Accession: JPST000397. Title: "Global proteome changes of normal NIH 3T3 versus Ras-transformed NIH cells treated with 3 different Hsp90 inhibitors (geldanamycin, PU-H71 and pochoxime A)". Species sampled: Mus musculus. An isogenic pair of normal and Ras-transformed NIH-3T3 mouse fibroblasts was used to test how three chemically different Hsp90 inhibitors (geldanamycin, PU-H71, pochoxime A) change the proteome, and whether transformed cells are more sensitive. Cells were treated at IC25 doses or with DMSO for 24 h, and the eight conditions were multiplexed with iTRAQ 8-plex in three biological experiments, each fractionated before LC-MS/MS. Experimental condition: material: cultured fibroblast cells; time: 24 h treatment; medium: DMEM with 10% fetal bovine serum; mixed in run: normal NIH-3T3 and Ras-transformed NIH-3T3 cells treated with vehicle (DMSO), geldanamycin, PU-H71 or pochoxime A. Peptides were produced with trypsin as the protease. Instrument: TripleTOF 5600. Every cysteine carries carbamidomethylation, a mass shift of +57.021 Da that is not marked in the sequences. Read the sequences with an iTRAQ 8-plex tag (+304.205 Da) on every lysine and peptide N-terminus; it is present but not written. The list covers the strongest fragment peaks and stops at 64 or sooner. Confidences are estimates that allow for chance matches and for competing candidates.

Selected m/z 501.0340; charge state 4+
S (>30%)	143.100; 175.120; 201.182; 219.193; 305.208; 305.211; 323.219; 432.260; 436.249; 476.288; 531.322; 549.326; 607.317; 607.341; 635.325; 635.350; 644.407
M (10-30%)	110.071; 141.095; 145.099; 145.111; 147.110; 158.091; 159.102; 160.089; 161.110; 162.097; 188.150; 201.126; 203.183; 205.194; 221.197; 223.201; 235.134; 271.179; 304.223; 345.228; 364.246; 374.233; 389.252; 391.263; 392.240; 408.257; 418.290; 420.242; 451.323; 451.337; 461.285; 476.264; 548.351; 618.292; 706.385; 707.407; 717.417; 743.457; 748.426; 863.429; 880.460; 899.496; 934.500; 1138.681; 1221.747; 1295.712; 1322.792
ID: SQDLDKVMSTLR [99%]
Mods: only the fixed ones
Calculated monoisotopic mass: 2000.1186 Da
Precursor error: -5.8 ppm
Matched intensity: 29%
Bonds covered: 9 of 11
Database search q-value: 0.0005
Observed mass: 2000.107 Da
Stretches of unproven order: Q2-D3, T10-L11
Peak labels:
175.120 → y1
389.252 → y3
476.288 → y4
607.317 → y5
706.385 → y6
1138.681 → y7
392.240 → b1
635.325 → b3
748.426 → b4
863.429 → b5
1295.712 → b6
158.091 → y1-NH3
271.179 → y2-NH3
618.292 → b3-NH3
364.246 → a1
607.341 → a3
305.211 → cleaved tag